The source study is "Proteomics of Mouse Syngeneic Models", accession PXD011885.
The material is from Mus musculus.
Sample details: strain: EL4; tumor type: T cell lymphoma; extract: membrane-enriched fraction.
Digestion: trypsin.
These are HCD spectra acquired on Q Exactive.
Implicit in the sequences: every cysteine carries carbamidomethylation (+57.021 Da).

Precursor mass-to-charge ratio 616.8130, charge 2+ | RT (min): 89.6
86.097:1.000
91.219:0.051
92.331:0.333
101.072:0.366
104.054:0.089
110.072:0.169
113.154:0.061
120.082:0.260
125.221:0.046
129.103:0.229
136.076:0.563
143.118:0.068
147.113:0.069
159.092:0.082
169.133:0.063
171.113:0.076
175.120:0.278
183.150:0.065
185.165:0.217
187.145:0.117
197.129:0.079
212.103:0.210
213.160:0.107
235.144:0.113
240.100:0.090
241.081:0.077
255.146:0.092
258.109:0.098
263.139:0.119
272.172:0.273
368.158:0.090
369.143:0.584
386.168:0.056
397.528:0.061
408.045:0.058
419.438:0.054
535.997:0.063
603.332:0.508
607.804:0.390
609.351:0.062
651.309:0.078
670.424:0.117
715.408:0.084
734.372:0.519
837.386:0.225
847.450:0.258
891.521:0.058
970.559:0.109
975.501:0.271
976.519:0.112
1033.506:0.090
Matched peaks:
- 175.120: y1 +R
- 272.172: y2 +P
- 603.332: y5 +SLM
- 734.372: y6 +M
- 847.450: y7 +L
- 975.501: y8 +Q
- 258.109: b2 +QE
- 386.168: b3 +Q
- 255.146: y2-NH3
- 240.100: b2-H2O
- 241.081: b2-NH3
- 368.158: b3-H2O
- 369.143: b3-NH3
- 101.072: a1
- 607.804: p-H2O(2+)
- 86.097: imm L/I
- 104.054: imm M
Proposed peptide: QEQLMSLMPR (prob. 0.99)
Molecular formula: C51H89N15O16S2
Theoretical neutral mass: 1231.6053 Da
Error: +5.0 ppm
Backbone bonds with an ion: 6 of 9
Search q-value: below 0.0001
Source protein: Transmembrane protein 59 (Tmem59, Q9QY73)
Protein positions: 128-137
Taxon: Mus musculus
Precursor neutral mass: 1231.611 Da